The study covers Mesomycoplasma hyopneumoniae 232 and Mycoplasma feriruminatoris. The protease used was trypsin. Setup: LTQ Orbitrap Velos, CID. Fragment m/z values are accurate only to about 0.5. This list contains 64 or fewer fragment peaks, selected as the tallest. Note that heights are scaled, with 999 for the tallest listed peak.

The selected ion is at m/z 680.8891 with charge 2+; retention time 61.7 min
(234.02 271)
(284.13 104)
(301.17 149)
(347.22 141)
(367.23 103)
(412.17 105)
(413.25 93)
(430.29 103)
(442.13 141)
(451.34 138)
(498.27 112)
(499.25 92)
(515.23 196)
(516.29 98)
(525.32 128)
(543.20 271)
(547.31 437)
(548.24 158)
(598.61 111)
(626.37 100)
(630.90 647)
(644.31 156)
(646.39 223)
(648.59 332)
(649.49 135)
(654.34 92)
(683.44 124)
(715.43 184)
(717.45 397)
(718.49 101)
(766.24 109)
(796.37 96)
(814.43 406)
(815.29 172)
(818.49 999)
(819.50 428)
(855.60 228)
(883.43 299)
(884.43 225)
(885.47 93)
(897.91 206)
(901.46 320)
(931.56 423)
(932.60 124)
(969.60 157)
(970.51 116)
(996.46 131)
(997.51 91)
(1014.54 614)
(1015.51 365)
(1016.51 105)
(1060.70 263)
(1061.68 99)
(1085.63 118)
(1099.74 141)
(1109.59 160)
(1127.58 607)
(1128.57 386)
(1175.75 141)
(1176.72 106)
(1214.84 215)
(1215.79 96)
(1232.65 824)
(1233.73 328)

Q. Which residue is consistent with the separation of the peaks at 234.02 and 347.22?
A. It works out to 113.20, which fits leucine or isoleucine (L/I) (residue mass 113.08).

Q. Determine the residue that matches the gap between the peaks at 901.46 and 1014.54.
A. Observed difference: 113.08. Matching residue: leucine or isoleucine (L/I). Residue mass: 113.08.

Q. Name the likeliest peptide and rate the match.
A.
1. KGDEITAVSLISK (confidence 99%)

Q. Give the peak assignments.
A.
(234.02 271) y2
(284.13 104) b3-NH3
(301.17 149) b3
(347.22 141) y3
(367.23 103) unassigned
(412.17 105) b4-H2O
(413.25 93) unassigned
(430.29 103) b4
(442.13 141) unassigned
(451.34 138) b9++
(498.27 112) unassigned
(499.25 92) unassigned
(515.23 196) a5
(516.29 98) unassigned
(525.32 128) b5-H2O
(543.20 271) b5
(547.31 437) y5
(548.24 158) y5 iso1
(598.61 111) unassigned
(626.37 100) b6-H2O
(630.90 647) unassigned
(644.31 156) b6
(646.39 223) y6
(648.59 332) unassigned
(649.49 135) unassigned
(654.34 92) unassigned
(683.44 124) unassigned
(715.43 184) b7
(717.45 397) y7
(718.49 101) y7 iso1
(766.24 109) unassigned
(796.37 96) b8-H2O
(814.43 406) b8
(815.29 172) b8 iso1
(818.49 999) y8
(819.50 428) y8 iso1
(855.60 228) unassigned
(883.43 299) b9-H2O
(884.43 225) unassigned
(885.47 93) unassigned
(897.91 206) unassigned
(901.46 320) b9
(931.56 423) y9
(932.60 124) y9 iso1
(969.60 157) unassigned
(970.51 116) unassigned
(996.46 131) b10-H2O
(997.51 91) unassigned
(1014.54 614) b10
(1015.51 365) b10 iso1
(1016.51 105) unassigned
(1060.70 263) y10
(1061.68 99) y10 iso1
(1085.63 118) unassigned
(1099.74 141) unassigned
(1109.59 160) b11-H2O
(1127.58 607) b11
(1128.57 386) b11 iso1
(1175.75 141) y11
(1176.72 106) y11 iso1
(1214.84 215) unassigned
(1215.79 96) unassigned
(1232.65 824) y12
(1233.73 328) y12 iso1

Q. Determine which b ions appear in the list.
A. b3, b4, b5, b6, b7, b8, b9, b10 and b11.